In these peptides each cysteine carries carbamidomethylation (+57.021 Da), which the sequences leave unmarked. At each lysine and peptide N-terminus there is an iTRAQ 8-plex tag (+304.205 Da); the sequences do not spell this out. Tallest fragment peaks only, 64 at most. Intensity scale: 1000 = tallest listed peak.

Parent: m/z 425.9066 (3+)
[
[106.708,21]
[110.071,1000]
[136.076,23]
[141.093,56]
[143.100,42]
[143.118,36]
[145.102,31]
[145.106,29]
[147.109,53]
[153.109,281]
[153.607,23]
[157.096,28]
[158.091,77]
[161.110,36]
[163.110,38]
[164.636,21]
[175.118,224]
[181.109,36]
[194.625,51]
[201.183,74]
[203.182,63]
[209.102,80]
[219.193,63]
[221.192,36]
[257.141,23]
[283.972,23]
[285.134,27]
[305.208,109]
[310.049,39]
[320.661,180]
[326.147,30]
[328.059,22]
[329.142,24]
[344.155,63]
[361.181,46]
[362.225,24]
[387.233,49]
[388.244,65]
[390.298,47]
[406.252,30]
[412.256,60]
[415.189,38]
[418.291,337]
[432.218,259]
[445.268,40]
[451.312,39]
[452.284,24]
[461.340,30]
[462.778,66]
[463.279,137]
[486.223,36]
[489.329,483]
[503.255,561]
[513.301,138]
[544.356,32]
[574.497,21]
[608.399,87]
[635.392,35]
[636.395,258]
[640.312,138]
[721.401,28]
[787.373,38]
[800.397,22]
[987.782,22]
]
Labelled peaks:
- y1, 175.118
- y3, 361.181
- y4, 432.218
- y5, 503.255
- y6, 640.312
- y6 2+, 320.661
- y7, 787.373
- b1, 418.291
- b2, 489.329
- b3, 636.395
- b4 2+, 387.233
- y1-NH3, 158.091
- y3-NH3, 344.155
- y4-NH3, 415.189
- y5-NH3, 486.223
- a1, 390.298
- a2, 461.340
- a3, 608.399
- int(HA-CO), 181.109
- int(HA), 209.102
- int(FH), 285.134
- int(AAGE), 329.142
- imm. H, 110.071
What it could be:
1. LAFHAAGER (confidence 0.99)
Molecular formula: C50[13C]7H90N17[15N]O15 | Monoisotopic mass: 1274.7038 Da | Intensity explained: 67% | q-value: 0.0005 | From protein: Myosin D (C6JVY6) | Position in protein: 278-286 | Taxon: Phaeodactylum tricornutum | Stretches of unproven order: G7-E8

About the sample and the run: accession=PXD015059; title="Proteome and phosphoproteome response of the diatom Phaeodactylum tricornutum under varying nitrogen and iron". Sample organism: Phaeodactylum tricornutum. Conditions of this sample: material: cells. The protein sample was treated with trypsin for digestion. Instrument = LTQ Orbitrap Velos.